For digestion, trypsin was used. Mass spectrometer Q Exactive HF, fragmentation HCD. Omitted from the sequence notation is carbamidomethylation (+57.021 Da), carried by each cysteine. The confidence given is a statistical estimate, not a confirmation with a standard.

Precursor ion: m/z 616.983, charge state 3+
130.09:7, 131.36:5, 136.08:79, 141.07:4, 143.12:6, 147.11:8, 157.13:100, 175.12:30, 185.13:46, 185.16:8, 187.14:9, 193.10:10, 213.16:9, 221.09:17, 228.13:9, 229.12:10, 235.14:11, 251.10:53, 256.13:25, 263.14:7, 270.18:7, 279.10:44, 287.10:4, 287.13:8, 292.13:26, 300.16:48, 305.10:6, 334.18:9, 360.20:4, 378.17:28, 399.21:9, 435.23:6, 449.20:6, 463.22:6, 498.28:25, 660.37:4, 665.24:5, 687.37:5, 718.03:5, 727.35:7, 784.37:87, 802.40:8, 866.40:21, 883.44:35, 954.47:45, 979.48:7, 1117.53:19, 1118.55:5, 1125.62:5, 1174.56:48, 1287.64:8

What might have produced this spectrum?
ALDYVLGYAVGNDVSHR
Estimated confidence: 99%

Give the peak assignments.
[(175.12, "y1"), (399.21, "y3"), (498.28, "y4"), (727.35, "y6"), (784.37, "y7"), (883.44, "y8"), (954.47, "y9"), (1117.53, "y10"), (1174.56, "y11"), (1287.64, "y12"), (185.13, "b2"), (300.16, "b3"), (463.22, "b4"), (157.13, "a2"), (435.23, "a4"), (185.16, "VL-CO internal"), (193.10, "GY-CO internal"), (213.16, "VL internal"), (221.09, "GY internal"), (228.13, "AVG internal"), (229.12, "LD internal"), (235.14, "YV-CO internal"), (251.10, "DY-CO internal"), (263.14, "YV internal"), (270.18, "VLG internal"), (279.10, "DY internal"), (287.10, "GND internal"), (292.13, "GYA internal"), (334.18, "LGY internal"), (378.17, "DYV internal"), (136.08, "Imm-Y")]

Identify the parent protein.
Fumarylacetoacetase-like C-terminal domain-containing protein (SMACR_08050, A0A8S8ZQC6), residues 147 to 163.

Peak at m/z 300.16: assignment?
That peak, m/z 300.16, is b3: the first 3 residues (ALD), charge 1+.

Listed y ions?
y1, y3, y4, y6, y7, y8, y9, y10, y11 and y12.

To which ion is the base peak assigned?
The ion a2 accounts for m/z 157.13: the first 2 residues (AL), charge 1+, minus CO.